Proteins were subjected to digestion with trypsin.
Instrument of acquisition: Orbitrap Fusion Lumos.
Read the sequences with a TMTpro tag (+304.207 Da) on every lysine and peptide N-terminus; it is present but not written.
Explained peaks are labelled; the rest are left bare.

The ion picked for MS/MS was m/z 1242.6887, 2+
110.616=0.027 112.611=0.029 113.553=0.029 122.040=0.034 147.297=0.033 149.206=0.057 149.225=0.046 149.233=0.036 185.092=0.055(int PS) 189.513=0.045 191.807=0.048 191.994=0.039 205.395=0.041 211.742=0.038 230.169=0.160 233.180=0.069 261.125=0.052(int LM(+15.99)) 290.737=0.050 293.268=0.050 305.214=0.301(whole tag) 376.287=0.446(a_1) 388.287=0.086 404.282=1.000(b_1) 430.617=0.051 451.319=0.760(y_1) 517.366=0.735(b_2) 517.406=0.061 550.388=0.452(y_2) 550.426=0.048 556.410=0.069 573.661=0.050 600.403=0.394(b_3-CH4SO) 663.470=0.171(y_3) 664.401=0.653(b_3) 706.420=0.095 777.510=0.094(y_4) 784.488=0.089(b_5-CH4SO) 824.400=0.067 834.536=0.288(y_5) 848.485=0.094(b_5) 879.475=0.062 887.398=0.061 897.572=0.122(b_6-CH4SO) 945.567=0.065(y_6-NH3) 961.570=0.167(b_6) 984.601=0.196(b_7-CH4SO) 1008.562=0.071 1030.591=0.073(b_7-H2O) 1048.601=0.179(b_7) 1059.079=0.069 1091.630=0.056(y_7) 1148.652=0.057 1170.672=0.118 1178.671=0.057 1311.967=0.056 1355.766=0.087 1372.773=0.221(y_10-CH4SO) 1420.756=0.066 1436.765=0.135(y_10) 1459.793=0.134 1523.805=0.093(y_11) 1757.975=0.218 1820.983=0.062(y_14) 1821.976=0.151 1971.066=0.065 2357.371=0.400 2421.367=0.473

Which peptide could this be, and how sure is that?
#1 VLM(+15.99)PSLSPTM(+15.99)EQGNIVK	99%